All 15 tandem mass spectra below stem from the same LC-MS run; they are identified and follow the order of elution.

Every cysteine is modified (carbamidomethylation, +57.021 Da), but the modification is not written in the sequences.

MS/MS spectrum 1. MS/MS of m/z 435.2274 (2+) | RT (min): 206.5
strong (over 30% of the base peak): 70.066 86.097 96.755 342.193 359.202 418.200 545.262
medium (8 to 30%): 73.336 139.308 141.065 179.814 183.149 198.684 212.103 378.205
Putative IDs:
#1 NPIGEPSR (prob. 98%)
Elemental formula: C36H60N12O13
Share of listed intensity explained: 58%
Stretches of unproven order: G4-E5, P6-R8
Annotation: 359.20 is y3 | 545.26 is y5 | 378.21 is y7++ | 212.10 is b2 | 70.07 is Imm-P | 86.10 is Imm-L/I

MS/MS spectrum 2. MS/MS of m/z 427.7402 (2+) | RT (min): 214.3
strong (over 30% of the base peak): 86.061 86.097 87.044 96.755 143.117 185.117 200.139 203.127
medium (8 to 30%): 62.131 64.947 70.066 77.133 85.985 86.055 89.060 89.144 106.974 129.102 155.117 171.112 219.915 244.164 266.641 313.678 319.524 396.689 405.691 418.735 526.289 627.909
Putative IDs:
#1 GLTGPNAPK (prob. 90%)
Elemental formula: C37H63N11O12
Share of listed intensity explained: 31%
Stretches of unproven order: G1-L2, T3-G4, P5-A7, P8-K9
Annotation: 244.16 is y2 | 526.29 is y5 | 171.11 is b2 | 129.10 is y1-H2O | 143.12 is a2 | 418.74 is prec-H2O++ | 70.07 is Imm-P | 86.10 is Imm-L/I

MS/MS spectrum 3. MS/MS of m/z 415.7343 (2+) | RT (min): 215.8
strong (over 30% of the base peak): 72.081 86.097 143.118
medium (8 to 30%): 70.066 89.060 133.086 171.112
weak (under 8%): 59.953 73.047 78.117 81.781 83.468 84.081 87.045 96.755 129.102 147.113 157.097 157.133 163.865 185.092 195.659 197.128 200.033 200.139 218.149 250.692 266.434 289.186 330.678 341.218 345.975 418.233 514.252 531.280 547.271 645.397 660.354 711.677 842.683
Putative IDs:
#1 VAIEEAAK (prob. 99%)
Elemental formula: C36H63N9O13
Share of listed intensity explained: 73%
Stretches of unproven order: V1-A2
Annotation: 147.11 is y1 | 218.15 is y2 | 289.19 is y3 | 418.23 is y4 | 547.27 is y5 | 660.35 is y6 | 330.68 is y6++ | 171.11 is b2 | 129.10 is y1-H2O | 200.14 is y2-H2O | 143.12 is a2 | 72.08 is Imm-V | 84.08 is Imm-K-NH3 | 86.10 is Imm-L/I

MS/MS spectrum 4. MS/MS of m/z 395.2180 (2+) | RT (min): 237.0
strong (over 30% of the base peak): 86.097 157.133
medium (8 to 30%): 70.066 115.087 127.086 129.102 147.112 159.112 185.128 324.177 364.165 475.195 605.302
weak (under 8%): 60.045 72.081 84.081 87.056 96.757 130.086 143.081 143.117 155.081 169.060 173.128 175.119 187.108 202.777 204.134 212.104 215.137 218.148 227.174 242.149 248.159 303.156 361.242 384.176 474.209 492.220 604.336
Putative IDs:
#1 ALIQCGK (prob. 99%)
Elemental formula: C33H60N10O10S
Share of listed intensity explained: 66%
Stretches of unproven order: A1-L2
Annotation: 147.11 is y1 | 204.13 is y2 | 364.17 is y3 | 492.22 is y4 | 605.30 is y5 | 303.16 is y5++ | 185.13 is b2 | 129.10 is y1-H2O | 130.09 is y1-NH3 | 187.11 is y2-NH3 | 474.21 is y4-H2O | 475.20 is y4-NH3 | 157.13 is a2 | 227.17 is int LI | 242.15 is int IQ | 84.08 is Imm-K-NH3 | 86.10 is Imm-L/I

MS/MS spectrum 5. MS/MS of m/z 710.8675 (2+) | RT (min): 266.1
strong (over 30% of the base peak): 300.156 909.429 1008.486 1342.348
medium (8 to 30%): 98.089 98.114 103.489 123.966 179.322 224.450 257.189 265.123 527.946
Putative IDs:
#1 IGEIVTTENTSTR (prob. 90%)
Elemental formula: C58H101N17O24
Share of listed intensity explained: 40%
Stretches of unproven order: I1-E3, T6-R13
Annotation: 909.43 is y8 | 1008.49 is y9 | 300.16 is b3

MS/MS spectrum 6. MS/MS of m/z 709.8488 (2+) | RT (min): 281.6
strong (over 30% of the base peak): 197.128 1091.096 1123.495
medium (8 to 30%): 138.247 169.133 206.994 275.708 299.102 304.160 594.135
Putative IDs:
#1 VPVETQFQADER (prob. 90%)
Elemental formula: C61H95N17O22
Share of listed intensity explained: 54%
Stretches of unproven order: V1-P2, E4-D10, E11-R12
Annotation: 304.16 is y2 | 1123.50 is y9 | 197.13 is b2 | 169.13 is a2

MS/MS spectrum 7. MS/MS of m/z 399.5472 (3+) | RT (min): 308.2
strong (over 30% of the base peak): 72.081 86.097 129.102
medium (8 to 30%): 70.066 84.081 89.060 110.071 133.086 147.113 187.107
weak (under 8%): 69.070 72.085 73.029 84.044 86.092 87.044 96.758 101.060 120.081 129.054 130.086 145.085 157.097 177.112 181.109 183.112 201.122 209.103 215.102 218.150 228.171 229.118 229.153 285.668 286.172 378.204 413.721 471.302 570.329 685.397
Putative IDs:
#1 GVDVAHATEVAK (prob. 90%)
Elemental formula: C51H85N15O18
Share of listed intensity explained: 62%
Stretches of unproven order: G1-V2, D3-V4, H6-V10
Annotation: 147.11 is y1 | 218.15 is y2 | 378.20 is y7++ | 413.72 is y8++ | 157.10 is b2 | 130.09 is y1-NH3 | 201.12 is y2-NH3 | 129.10 is a2 | 181.11 is int AH-CO | 187.11 is int VD-CO | 209.10 is int AH | 215.10 is int VD | 229.12 is int EV | 72.08 is Imm-V | 84.04 is Imm-E-H2O | 84.08 is Imm-K-NH3 | 110.07 is Imm-H

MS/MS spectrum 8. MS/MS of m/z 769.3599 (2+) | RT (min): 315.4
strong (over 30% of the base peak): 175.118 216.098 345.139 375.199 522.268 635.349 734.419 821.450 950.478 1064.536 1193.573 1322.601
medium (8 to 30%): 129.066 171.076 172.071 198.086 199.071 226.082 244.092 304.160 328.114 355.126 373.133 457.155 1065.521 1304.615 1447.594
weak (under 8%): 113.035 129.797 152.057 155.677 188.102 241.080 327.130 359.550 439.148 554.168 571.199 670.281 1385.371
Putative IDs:
#1 TNEENESVLFAER (prob. 99%)
Elemental formula: C64H100N18O26
Share of listed intensity explained: 87%
Stretches of unproven order: T1-N2
Annotation: 175.12 is y1 | 304.16 is y2 | 375.20 is y3 | 522.27 is y4 | 635.35 is y5 | 734.42 is y6 | 821.45 is y7 | 950.48 is y8 | 1064.54 is y9 | 1193.57 is y10 | 1322.60 is y11 | 216.10 is b2 | 345.14 is b3 | 1304.62 is y11-H2O | 198.09 is b2-H2O | 199.07 is b2-NH3 | 327.13 is b3-H2O | 328.11 is b3-NH3 | 457.16 is b4-NH3 | 571.20 is b5-NH3 | 188.10 is a2 | 226.08 is int NE-H2O | 244.09 is int NE | 355.13 is int NEE-H2O | 373.13 is int NEE

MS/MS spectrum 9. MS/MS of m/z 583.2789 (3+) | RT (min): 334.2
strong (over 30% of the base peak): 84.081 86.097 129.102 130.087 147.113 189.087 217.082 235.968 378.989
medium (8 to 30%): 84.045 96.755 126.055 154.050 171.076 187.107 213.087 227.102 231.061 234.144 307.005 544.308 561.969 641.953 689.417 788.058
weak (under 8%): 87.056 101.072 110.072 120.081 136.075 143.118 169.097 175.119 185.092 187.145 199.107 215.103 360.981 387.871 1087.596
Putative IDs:
#1 SEDDVDPDSVIDKVSK (prob. 90%)
Elemental formula: C72H118N18O32
Share of listed intensity explained: 49%
Stretches of unproven order: S1-E2, D3-D6, P7-V10, I11-V14
Annotation: 147.11 is y1 | 234.14 is y2 | 689.42 is y6 | 1087.60 is y10 | 544.31 is y10++ | 217.08 is b2 | 129.10 is y1-H2O | 130.09 is y1-NH3 | 189.09 is a2 | 84.05 is Imm-E-H2O | 84.08 is Imm-K-NH3 | 86.10 is Imm-L/I

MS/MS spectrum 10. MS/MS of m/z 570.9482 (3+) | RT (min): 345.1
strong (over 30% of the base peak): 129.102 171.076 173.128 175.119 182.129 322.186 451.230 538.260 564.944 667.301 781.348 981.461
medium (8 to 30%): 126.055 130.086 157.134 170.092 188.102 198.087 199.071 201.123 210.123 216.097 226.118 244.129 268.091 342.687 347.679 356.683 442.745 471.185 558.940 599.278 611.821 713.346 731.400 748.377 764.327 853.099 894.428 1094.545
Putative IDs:
#1 QSSADKISLNESEFR (prob. 99%)
Elemental formula: C71H115N21O28
Share of listed intensity explained: 70%
Stretches of unproven order: Q1-S2, S3-D5
Annotation: 175.12 is y1 | 322.19 is y2 | 451.23 is y3 | 226.12 is y3++ | 538.26 is y4 | 667.30 is y5 | 781.35 is y6 | 894.43 is y7 | 981.46 is y8 | 1094.55 is y9 | 611.82 is y10++ | 748.38 is y13++ | 216.10 is b2 | 764.33 is y6-NH3 | 198.09 is b2-H2O | 199.07 is b2-NH3 | 471.19 is b5-H2O | 599.28 is b6-H2O | 713.35 is b7-NH3 | 356.68 is b7-H2O++ | 188.10 is a2 | 564.94 is prec-H2O+++ | 173.13 is int IS-CO | 201.12 is int IS | 244.13 is int DK

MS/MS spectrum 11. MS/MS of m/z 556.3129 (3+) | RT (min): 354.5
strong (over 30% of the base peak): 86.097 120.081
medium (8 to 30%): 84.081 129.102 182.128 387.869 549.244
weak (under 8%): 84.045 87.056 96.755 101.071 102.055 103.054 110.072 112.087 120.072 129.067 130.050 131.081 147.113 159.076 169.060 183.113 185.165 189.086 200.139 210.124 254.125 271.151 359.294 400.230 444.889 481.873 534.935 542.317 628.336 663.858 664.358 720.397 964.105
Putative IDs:
#1 QVLAGDSIIVRDQPR (prob. 90%)
Elemental formula: C71H123N23O23
Share of listed intensity explained: 26%
Stretches of unproven order: Q1-V2, G5-D6, S7-D12, Q13-R15
Annotation: 400.23 is y3 | 542.32 is y9++ | 628.34 is y11++ | 663.86 is y12++ | 720.40 is y13++ | 210.12 is b2-H2O | 101.07 is a1 | 200.14 is a2 | 84.05 is Imm-Q-NH3 | 86.10 is Imm-L/I | 112.09 is Imm-R-NH3 | 664.36 is y12++ iso1

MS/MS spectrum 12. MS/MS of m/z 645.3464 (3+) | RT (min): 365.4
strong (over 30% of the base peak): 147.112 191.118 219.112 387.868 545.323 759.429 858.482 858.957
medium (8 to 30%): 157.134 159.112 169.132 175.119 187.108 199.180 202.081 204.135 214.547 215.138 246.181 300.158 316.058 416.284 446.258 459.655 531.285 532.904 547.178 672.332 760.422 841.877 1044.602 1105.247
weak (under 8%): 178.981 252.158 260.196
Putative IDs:
#1 FASNVNKESVVDVEGIVK (prob. 90%)
Elemental formula: C85H140N22O29
Share of listed intensity explained: 59%
Stretches of unproven order: F1-A2, S3-E8, S9-V10, D12-V13, G15-I16
Annotation: 147.11 is y1 | 246.18 is y2 | 416.28 is y4 | 545.32 is y5 | 759.43 is y7 | 858.48 is y8 | 1044.60 is y10 | 219.11 is b2 | 191.12 is a2 | 159.11 is int SV-CO | 187.11 is int SV | 202.08 is int SN

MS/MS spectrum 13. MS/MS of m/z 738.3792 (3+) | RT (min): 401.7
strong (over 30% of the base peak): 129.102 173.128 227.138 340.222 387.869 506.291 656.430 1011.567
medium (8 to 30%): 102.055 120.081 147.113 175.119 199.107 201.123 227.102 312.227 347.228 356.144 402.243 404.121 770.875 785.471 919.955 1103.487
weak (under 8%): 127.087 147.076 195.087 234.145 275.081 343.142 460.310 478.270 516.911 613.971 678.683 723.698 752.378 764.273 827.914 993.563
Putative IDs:
#1 [+42.0106]-ALICSICNEVPEEPVLSLK (prob. 99%)
Elemental formula: C96H161N23O32S2
Share of listed intensity explained: 75%
Stretches of unproven order: A1-L2, C4-E9, P11-E12, P14-V15, S17-L18
Annotation: 147.11 is y1 | 347.23 is y3 | 460.31 is y4 | 656.43 is y6 | 785.47 is y7 | 1011.57 is y9 | 506.29 is y9++ | 227.14 is b2 | 340.22 is b3 | 1103.49 is b9 | 129.10 is y1-H2O | 993.56 is y9-H2O | 312.23 is a3 | 173.13 is int SI-CO | 199.11 is int PE-CO | 201.12 is int SI | 227.10 is int PE | 275.08 is int CN | 356.14 is int PEE | 404.12 is int CNE | 102.06 is Imm-E

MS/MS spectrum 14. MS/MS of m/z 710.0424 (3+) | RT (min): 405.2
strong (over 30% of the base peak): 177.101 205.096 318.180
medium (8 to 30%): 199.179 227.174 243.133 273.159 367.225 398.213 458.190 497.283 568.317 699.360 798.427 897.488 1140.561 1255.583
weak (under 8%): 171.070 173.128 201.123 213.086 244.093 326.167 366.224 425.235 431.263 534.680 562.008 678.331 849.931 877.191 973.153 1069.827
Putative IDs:
#1 GFLILETVDNEVVMAVNHK (prob. 99%)
Elemental formula: C95H154N24O29S
Share of listed intensity explained: 77%
Stretches of unproven order: G1-F2, L5-E11, N17-K19
Annotation: 398.21 is y3 | 497.28 is y4 | 568.32 is y5 | 699.36 is y6 | 798.43 is y7 | 897.49 is y8 | 205.10 is b2 | 318.18 is b3 | 431.26 is b4 | 177.10 is a2 | 173.13 is int TV-CO | 199.18 is int LI-CO | 201.12 is int TV | 227.17 is int LI | 243.13 is int LE | 244.09 is int NE

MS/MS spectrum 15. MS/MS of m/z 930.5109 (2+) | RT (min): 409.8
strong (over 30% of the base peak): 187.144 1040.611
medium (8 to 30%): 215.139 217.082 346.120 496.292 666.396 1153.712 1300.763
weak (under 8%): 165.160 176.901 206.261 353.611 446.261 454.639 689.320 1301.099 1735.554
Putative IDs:
#1 TLSEEFLPVWLVAVEK (prob. 90%)
Elemental formula: C89H138N18O25
Share of listed intensity explained: 71%
Stretches of unproven order: T1-L2, S3-E5, F6-L7, P8-V12, A13-K16
Annotation: 446.26 is y4 | 1040.61 is y9 | 1300.76 is y11 | 215.14 is b2 | 187.14 is a2 | 217.08 is int SE | 496.29 is int LPVW | 666.40 is int PVWLVA

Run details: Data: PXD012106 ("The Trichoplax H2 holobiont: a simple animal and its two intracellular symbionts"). The sample was sourced from Trichoplax sp. H2. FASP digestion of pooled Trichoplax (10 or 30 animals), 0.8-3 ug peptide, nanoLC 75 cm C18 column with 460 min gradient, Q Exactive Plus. Conditions of this sample: material: whole animals. The sample was digested using trypsin. Frag. method: HCD.